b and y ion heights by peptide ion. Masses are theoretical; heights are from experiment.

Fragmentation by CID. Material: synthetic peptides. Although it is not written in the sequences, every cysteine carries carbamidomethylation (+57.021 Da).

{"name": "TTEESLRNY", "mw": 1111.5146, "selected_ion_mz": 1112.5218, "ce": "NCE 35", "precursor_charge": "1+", "peak_list": [[781.384,100,"y_6"],[652.341,89,"y_5"],[817.405,73,"b_7"],[931.448,47,"b_8"],[565.309,11,"y_4"],[910.427,9,"y_7"],[1011.474,8,"y_8"],[548.220,6,"b_5"],[452.225,5,"y_3"],[661.304,4,"b_6"],[461.188,2,"b_4"],[332.145,1,"b_3"]]}

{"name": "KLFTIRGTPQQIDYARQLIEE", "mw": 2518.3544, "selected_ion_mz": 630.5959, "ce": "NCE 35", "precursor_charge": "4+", "peak_list": [[711.043,100,"y_18+++"],[710.732,43,"b_18+++"],[277.103,12,"y_2"],[673.037,9,"b_17+++"],[390.187,9,"y_3"],[1065.595,5,"b_18++"],[1066.061,5,"y_18++"],[635.867,4,"b_11++"],[578.318,3,"b_15+++"],[461.942,3,"b_12+++"],[571.838,2,"b_10++"],[554.638,2,"b_14+++"],[831.454,2,"b_14++"],[692.409,2,"b_12++"],[787.431,2,"y_6"],[424.247,2,"b_11+++"],[858.468,2,"y_7"],[880.944,2,"y_15++"],[1136.558,1,"y_9"],[511.269,1,"y_8++"],[503.271,1,"y_4"],[242.186,1,"b_2"],[459.282,1,"b_8++"],[568.783,1,"y_9++"],[381.561,1,"b_10+++"],[1021.531,1,"y_8"],[753.383,1,"y_12++"],[603.386,1,"b_5"],[507.808,1,"b_9++"],[866.973,1,"b_15++"],[760.066,1,"y_19+++"],[917.557,1,"b_8"],[1009.053,1,"b_17++"],[195.131,1,"b_3++"],[490.302,1,"b_4"],[689.354,1,"y_11++"],[429.738,1,"y_7++"],[677.360,1,"y_17+++"],[380.247,1,"b_6++"],[1015.537,1,"y_17++"],[389.255,1,"b_3"],[1139.595,1,"y_19++"],[852.434,1,"y_14++"],[394.219,1,"y_6++"],[945.023,1,"b_16++"],[1142.668,1,"b_10"],[1249.642,1,"y_10"],[338.875,1,"b_9+++"],[639.666,1,"y_16+++"],[1270.727,1,"b_11"],[1014.609,1,"b_9"],[302.197,1,"b_5++"],[625.325,1,"y_10++"]]}

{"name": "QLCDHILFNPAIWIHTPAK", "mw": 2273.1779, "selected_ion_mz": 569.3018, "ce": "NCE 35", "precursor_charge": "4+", "peak_list": [[754.425,100,"y_13++"],[624.348,52,"y_11++"],[697.883,50,"y_12++"],[553.309,46,"y_5"],[678.352,44,"y_17+++"],[852.473,43,"y_7"],[416.250,31,"y_4"],[416.568,31,"y_11+++"],[426.740,30,"y_7++"],[378.554,29,"y_10+++"],[483.282,26,"y_8++"],[666.393,26,"y_6"],[540.980,26,"y_14+++"],[965.557,18,"y_8"],[655.322,13,"b_11++"],[810.967,12,"y_14++"],[315.203,11,"y_3"],[586.667,10,"y_15+++"],[518.801,9,"y_9++"],[711.864,9,"b_12++"],[716.047,8,"y_18+++"],[620.319,7,"b_15+++"],[333.700,5,"y_6++"],[767.350,5,"b_6"],[384.179,4,"b_6++"],[503.286,4,"y_13+++"],[440.721,3,"b_7++"],[804.903,3,"b_13++"],[517.208,3,"b_4"],[654.266,3,"b_5"],[242.150,3,"b_2"],[277.158,3,"y_5++"],[654.001,3,"b_16+++"],[1133.647,2,"y_10"],[327.637,2,"b_5++"],[514.255,2,"b_8++"],[1036.594,2,"y_9"],[402.181,1,"b_3"],[185.108,1,"y_5+++"],[218.150,1,"y_2"],[686.352,1,"b_17+++"],[880.435,1,"b_7"],[1027.503,1,"b_8"],[879.496,1,"y_15++"],[1141.546,1,"b_9"],[322.524,1,"y_8+++"],[980.499,1,"b_16++"],[346.203,1,"y_9+++"],[861.445,1,"b_14++"],[284.829,1,"y_7+++"],[571.277,1,"b_9++"],[1073.567,1,"y_18++"],[1064.543,1,"b_18++"],[1309.636,1,"b_11"],[1422.720,1,"b_12"],[1247.690,1,"y_11"]]}

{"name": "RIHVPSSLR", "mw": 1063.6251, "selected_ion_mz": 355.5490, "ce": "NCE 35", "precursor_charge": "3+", "peak_list": [[280.164,100,"y_5++"],[407.251,45,"b_3"],[559.320,39,"y_5"],[506.320,39,"b_4"],[253.664,21,"b_4++"],[329.698,8,"y_6++"],[462.267,7,"y_4"],[204.129,5,"b_3++"],[375.235,3,"y_3"],[302.190,1,"b_5++"],[175.119,1,"y_1"],[345.706,1,"b_6++"],[288.203,1,"y_2"],[270.192,1,"b_2"],[389.222,1,"b_7++"],[398.227,1,"y_7++"],[445.764,1,"b_8++"],[658.388,1,"y_6"],[454.769,1,"y_8++"],[231.637,1,"y_4++"],[188.121,1,"y_3++"],[603.373,1,"b_5"],[777.437,1,"b_7"],[795.447,1,"y_7"],[690.405,1,"b_6"]]}

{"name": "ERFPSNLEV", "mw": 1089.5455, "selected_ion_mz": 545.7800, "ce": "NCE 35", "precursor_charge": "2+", "peak_list": [[487.241,100,"b_8++"],[844.431,16,"b_7"],[422.719,8,"b_7++"],[973.474,7,"b_8"],[360.213,7,"y_3"],[247.129,6,"y_2"],[433.219,4,"b_3"],[805.409,4,"y_7"],[658.341,4,"y_6"],[731.347,4,"b_6"],[474.256,3,"y_4"],[286.151,3,"b_2"],[530.272,1,"b_4"],[481.259,1,"y_8++"],[617.304,1,"b_5"],[366.177,1,"b_6++"],[961.510,1,"y_8"],[309.156,1,"b_5++"],[561.288,1,"y_5"]]}

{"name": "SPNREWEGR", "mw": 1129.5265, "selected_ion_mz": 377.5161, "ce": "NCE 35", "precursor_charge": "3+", "peak_list": [[473.728,100,"y_7++"],[450.204,39,"b_7++"],[522.255,38,"y_8++"],[361.183,32,"y_3"],[232.140,14,"y_2"],[416.707,11,"y_6++"],[292.643,11,"b_5++"],[385.683,10,"b_6++"],[547.262,8,"y_4"],[185.092,7,"b_2"],[175.119,5,"y_1"],[274.135,4,"y_4++"],[584.279,4,"b_5"],[228.122,3,"b_4++"],[299.135,3,"b_3"],[455.236,3,"b_4"],[770.358,3,"b_6"],[676.305,1,"y_5"],[338.656,1,"y_5++"],[181.095,1,"y_3++"]]}

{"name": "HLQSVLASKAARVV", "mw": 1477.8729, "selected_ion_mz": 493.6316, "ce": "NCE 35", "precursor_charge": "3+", "peak_list": [[515.330,100,"y_5"],[671.414,80,"y_13++"],[614.872,69,"y_12++"],[444.293,36,"y_4"],[251.150,33,"b_2"],[678.393,24,"b_6"],[730.457,24,"y_7"],[565.309,23,"b_5"],[550.843,21,"y_11++"],[749.430,19,"b_7"],[643.425,18,"y_6"],[365.732,18,"y_7++"],[801.494,17,"y_8"],[457.793,17,"y_9++"],[836.462,13,"b_8"],[401.251,11,"y_8++"],[466.241,11,"b_4"],[322.216,8,"y_6++"],[681.404,7,"b_13++"],[339.700,6,"b_6++"],[518.301,5,"b_10++"],[914.578,5,"y_9"],[507.327,4,"y_10++"],[375.219,4,"b_7++"],[373.256,4,"y_3"],[418.735,3,"b_8++"],[379.209,3,"b_3"],[283.158,2,"b_5++"],[631.870,2,"b_12++"],[217.155,2,"y_2"],[258.169,1,"y_5++"],[1100.679,1,"y_11"],[187.132,1,"y_3++"],[1013.647,1,"y_10"],[964.557,1,"b_9"],[190.108,1,"b_3++"]]}

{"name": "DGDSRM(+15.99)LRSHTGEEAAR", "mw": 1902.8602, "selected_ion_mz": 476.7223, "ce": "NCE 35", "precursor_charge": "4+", "peak_list": [[443.870,100,"b_12+++"],[586.267,28,"b_10++"],[446.236,22,"y_4"],[529.899,16,"b_14+++"],[575.278,16,"y_5"],[632.300,14,"y_6"],[317.193,14,"y_3"],[367.177,12,"y_7++"],[486.885,12,"b_13+++"],[577.257,9,"b_16+++"],[424.863,8,"b_11+++"],[557.273,7,"y_10++"],[391.181,7,"b_10+++"],[409.546,7,"y_11+++"],[458.558,6,"y_12+++"],[553.578,6,"b_15+++"],[246.156,5,"y_2"],[539.602,4,"y_14+++"],[175.119,4,"y_1"],[729.823,4,"b_13++"],[396.171,4,"b_7++"],[288.083,3,"b_3"],[288.143,3,"y_5++"],[665.302,3,"b_12++"],[596.952,3,"y_16+++"],[636.791,2,"b_11++"],[613.815,2,"y_11++"],[159.100,2,"y_3++"],[531.216,2,"b_5"],[517.738,1,"b_9++"],[794.344,1,"b_14++"],[733.348,1,"y_7"],[316.484,1,"b_8+++"],[316.654,1,"y_6++"],[173.056,1,"b_2"],[375.115,1,"b_4"],[678.251,1,"b_6"],[829.863,1,"b_15++"],[339.629,1,"b_6++"],[266.112,1,"b_5++"],[687.333,1,"y_12++"],[223.622,1,"y_4++"],[866.413,1,"y_15++"],[765.384,1,"y_13++"],[870.406,1,"y_8"],[791.335,1,"b_7"],[474.222,1,"b_8++"]]}

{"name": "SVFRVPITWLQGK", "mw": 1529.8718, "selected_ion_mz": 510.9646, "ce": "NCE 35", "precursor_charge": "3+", "peak_list": [[732.404,100,"y_6"],[664.380,93,"b_11++"],[631.356,67,"y_5"],[343.703,59,"b_6++"],[445.277,52,"y_4"],[187.108,49,"b_2"],[799.482,39,"b_7"],[600.350,31,"b_10++"],[589.346,27,"b_5"],[316.182,26,"y_5++"],[543.808,23,"b_9++"],[900.530,15,"b_8"],[332.193,14,"y_3"],[599.359,13,"y_10++"],[490.277,8,"b_4"],[845.488,6,"y_7"],[692.890,6,"b_12++"],[295.176,6,"b_5++"],[521.308,5,"y_9++"],[942.541,5,"y_8"],[204.134,5,"y_2"],[722.427,4,"y_12++"],[686.398,2,"b_6"],[334.176,2,"b_3"],[245.642,2,"b_4++"],[423.248,1,"y_7++"],[1086.609,1,"b_9"],[1041.609,1,"y_9"],[147.113,1,"y_1"],[1199.693,1,"b_10"]]}

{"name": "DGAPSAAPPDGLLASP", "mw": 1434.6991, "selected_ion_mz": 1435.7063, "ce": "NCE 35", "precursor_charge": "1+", "peak_list": [[1320.643,100,"b_15"],[1320.679,100,"y_15"],[866.462,82,"y_9"],[1233.611,35,"b_14"],[1192.621,23,"y_13"],[1162.574,14,"b_13"],[937.499,9,"y_10"],[1049.490,9,"b_12"],[879.384,3,"b_10"],[1263.658,3,"y_14"],[769.409,2,"y_8"],[1008.536,1,"y_11"],[936.406,1,"b_11"],[570.252,1,"b_7"],[764.357,1,"b_9"],[1095.568,1,"y_12"],[667.305,1,"b_8"],[672.356,1,"y_7"],[557.329,1,"y_6"]]}

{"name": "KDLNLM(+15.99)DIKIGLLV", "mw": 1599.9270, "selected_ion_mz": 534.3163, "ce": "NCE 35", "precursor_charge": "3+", "peak_list": [[742.431,100,"b_13++"],[685.889,33,"b_12++"],[642.455,7,"y_6"],[959.487,6,"b_8"],[366.191,5,"b_6++"],[231.170,4,"y_2"],[480.247,4,"b_8++"],[870.566,4,"y_8"],[629.347,3,"b_11++"],[584.340,3,"b_5"],[514.360,3,"y_5"],[509.304,3,"y_9++"],[846.403,2,"b_7"],[471.256,2,"b_4"],[600.836,2,"b_10++"],[565.846,1,"y_10++"],[357.213,1,"b_3"],[423.705,1,"b_7++"],[731.376,1,"b_6"],[378.273,1,"y_7++"],[755.539,1,"y_7"],[544.294,1,"b_9++"],[344.254,1,"y_3"],[401.276,1,"y_4"],[435.787,1,"y_8++"],[622.868,1,"y_11++"],[292.674,1,"b_5++"],[244.129,1,"b_2"],[679.410,1,"y_12++"],[1017.601,1,"y_9"],[1087.582,1,"b_9"],[1257.687,1,"b_11"],[1200.666,1,"b_10"],[321.731,1,"y_6++"],[179.110,1,"b_3++"]]}

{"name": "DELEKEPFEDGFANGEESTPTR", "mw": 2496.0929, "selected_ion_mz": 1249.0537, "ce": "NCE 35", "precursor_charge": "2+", "peak_list": [[1753.766,100,"y_16"],[1191.540,90,"y_21++"],[1265.576,83,"y_12"],[1232.532,40,"b_10"],[744.341,31,"b_6"],[1208.554,24,"y_11"],[1380.603,23,"y_13"],[1005.956,23,"y_18++"],[1117.505,18,"b_9"],[1882.809,17,"y_17"],[1061.486,15,"y_10"],[1070.477,15,"y_19++"],[876.406,14,"y_8"],[1127.019,12,"y_20++"],[990.449,10,"y_9"],[690.342,10,"y_6"],[561.299,8,"y_5"],[1656.714,7,"y_15"],[1161.998,7,"b_21++"],[1509.645,6,"y_14"],[988.462,6,"b_8"],[487.203,5,"b_4"],[615.298,5,"b_5"],[1507.659,5,"b_13"],[1621.702,4,"b_14"],[1436.622,3,"b_12"],[645.280,3,"b_11++"],[373.219,3,"y_3"],[839.865,3,"b_15++"],[1807.766,3,"b_16"],[1936.808,3,"b_17"],[474.267,2,"y_4"],[877.387,2,"y_16++"],[819.384,2,"y_7"],[358.161,2,"b_3"],[811.354,2,"b_14++"],[754.333,1,"b_13++"],[1678.723,1,"b_15"],[633.291,1,"y_12++"],[841.394,1,"b_7"],[1289.553,1,"b_11"],[755.326,1,"y_14++"]]}

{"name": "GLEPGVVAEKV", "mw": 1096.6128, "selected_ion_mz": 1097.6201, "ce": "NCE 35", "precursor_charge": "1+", "peak_list": [[798.472,100,"y_8"],[852.446,33,"b_9"],[553.298,26,"b_6"],[652.366,17,"b_7"],[723.404,15,"b_8"],[545.329,10,"y_5"],[927.515,9,"y_9"],[980.541,9,"b_10"],[446.261,5,"y_4"],[454.230,2,"b_5"],[644.398,2,"y_6"],[375.224,1,"y_3"],[701.419,1,"y_7"],[1040.599,1,"y_10"],[397.208,1,"b_4"]]}